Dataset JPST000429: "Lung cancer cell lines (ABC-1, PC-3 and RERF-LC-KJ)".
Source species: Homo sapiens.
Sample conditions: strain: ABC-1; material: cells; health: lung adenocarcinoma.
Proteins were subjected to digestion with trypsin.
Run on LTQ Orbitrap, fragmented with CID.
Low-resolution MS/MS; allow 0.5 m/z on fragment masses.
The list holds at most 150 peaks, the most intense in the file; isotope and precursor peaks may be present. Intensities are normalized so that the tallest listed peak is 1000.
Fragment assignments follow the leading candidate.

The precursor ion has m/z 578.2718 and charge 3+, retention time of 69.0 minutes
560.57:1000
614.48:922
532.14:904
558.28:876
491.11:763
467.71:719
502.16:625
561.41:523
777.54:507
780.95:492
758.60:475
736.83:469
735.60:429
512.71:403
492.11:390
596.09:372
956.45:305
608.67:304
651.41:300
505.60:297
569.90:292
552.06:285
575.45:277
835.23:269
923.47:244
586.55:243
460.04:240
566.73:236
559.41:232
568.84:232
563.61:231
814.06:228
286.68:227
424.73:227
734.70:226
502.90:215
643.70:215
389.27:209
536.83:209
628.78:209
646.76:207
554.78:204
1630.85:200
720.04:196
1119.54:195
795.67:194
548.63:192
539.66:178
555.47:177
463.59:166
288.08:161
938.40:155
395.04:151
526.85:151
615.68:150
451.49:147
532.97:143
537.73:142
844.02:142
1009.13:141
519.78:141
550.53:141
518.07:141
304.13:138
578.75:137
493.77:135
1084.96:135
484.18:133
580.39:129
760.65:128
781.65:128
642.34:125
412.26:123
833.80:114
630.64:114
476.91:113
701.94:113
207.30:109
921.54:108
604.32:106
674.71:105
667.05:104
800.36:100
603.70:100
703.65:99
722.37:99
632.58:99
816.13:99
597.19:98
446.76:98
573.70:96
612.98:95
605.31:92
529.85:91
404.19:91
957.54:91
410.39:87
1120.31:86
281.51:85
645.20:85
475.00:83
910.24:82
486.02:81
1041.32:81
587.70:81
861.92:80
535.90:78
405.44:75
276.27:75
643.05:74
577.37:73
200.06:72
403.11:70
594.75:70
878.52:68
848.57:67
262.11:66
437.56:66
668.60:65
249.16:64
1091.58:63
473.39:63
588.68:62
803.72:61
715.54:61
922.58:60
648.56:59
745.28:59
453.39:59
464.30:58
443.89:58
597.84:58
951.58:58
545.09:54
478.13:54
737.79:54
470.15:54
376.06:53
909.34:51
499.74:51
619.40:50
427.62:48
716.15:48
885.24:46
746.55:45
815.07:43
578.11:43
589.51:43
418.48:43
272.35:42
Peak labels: 560.57 b12++, 614.48 y4+, 777.54 y5+, 956.45 b11+, 1119.54 b12+, 615.68 y4+ M+1, 451.49 y3+, 518.07 y8++, 304.13 y2+, 957.54 b11+ M+1, 200.06 b3+, 848.57 y6+, 1091.58 y9+, 715.54 b14++
Sequence: AAGDVDIGDAAYYFER (0.99)
Theoretical neutral mass: 1731.7740 Da
Precursor mass error: +11.3 ppm
Matched intensity: 14%
Cleavages seen: 8 of 15
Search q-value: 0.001
Taxon: Homo sapiens
Order not fixed by the main ion series: A1-G3, D4-I7, D9-A10, E15-R16